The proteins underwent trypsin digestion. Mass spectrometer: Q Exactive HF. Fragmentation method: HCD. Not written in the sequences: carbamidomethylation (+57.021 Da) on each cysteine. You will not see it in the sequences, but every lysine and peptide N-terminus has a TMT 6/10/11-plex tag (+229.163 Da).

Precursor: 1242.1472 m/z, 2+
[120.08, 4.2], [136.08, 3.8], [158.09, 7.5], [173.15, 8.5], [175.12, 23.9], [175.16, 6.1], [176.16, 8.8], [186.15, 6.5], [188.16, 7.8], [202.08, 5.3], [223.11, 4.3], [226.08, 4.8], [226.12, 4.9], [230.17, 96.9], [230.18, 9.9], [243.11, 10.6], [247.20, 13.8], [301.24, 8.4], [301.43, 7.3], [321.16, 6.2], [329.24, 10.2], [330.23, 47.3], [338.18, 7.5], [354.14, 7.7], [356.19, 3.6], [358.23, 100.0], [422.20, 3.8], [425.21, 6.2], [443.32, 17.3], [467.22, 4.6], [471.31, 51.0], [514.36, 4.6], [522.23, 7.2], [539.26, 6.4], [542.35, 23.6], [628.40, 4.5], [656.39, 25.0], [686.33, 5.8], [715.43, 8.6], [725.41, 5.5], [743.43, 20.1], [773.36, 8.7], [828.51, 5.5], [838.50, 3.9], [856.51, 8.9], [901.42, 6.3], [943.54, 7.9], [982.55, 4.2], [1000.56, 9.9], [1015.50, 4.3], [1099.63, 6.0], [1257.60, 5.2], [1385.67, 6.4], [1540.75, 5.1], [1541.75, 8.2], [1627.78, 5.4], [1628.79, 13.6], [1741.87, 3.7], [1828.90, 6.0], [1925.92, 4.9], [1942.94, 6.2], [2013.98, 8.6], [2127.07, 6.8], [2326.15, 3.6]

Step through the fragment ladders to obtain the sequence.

The precursor at m/z 1242.1472 with charge 2+ has a neutral mass of 2482.280 Da.

Stepping through the y ions from the C-terminus, beginning from water plus a proton (19.018):
y1 175.12: +156.10 = R
y2 338.18: +163.06 = Y
y3 425.21: +87.03 = S
y4 539.26: +114.05 = N
y5 686.33: +147.07 = F
y6 773.36: +87.03 = S
y7 901.42: +128.06 = Q
y(n) 1540.75: +639.33 = unidentified residues
y(n) 1627.78: +87.03 = S
Mass difference, last y ion to MH+: 855.51 = unidentified residues

With a proton (1.007) as the starting point, the b ladder from the N-terminus reads:
b1 358.23: +357.22 = Q with the terminal +229.16
b2 471.31: +113.08 = L/I
b3 542.35: +71.04 = A
b4 656.39: +114.04 = N
b5 743.43: +87.04 = S
b6 856.51: +113.08 = L/I
b7 943.54: +87.03 = S
b8 1000.56: +57.02 = G
b9 1099.63: +99.07 = V

Across the two ladders, b 1099.63 to the complement of y 901.42: 483.24 = unidentified residues

The steps fix QLANSLSGV[483.24 Da]QSFNSYR, where a mass stands for residues that they leave open. L stands for leucine or isoleucine, which have the same mass.

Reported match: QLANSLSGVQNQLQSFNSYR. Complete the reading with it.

The gap of 483.24 is QNQL, calculated 483.244.
Peptide mass: 2482.277 Da (calculated).

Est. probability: 0.99
Annotation: {"y1": 175.12, "y2": 338.18, "y3": 425.21, "y4": 539.26, "y5": 686.33, "y6": 773.36, "y7": 901.42, "y13": 1540.75, "y14": 1627.78, "b1": 358.23, "b2": 471.31, "b3": 542.35, "b4": 656.39, "b5": 743.43, "b6": 856.51, "b7": 943.54, "b8": 1000.56, "b9": 1099.63, "y1-NH3": 158.09, "y2-NH3": 321.16, "y4-NH3": 522.23, "b5-H2O": 725.41, "b6-H2O": 838.50, "b8-H2O": 982.55, "a1": 330.23, "a2": 443.32, "a3": 514.36, "a4": 628.40, "a5": 715.43, "a6": 828.51, "NS internal": 202.08, "QN internal": 243.11, "NQL internal": 356.19, "Imm-F": 120.08, "Imm-Y": 136.08, "whole tag": 230.17, "y13 13C": 1541.75}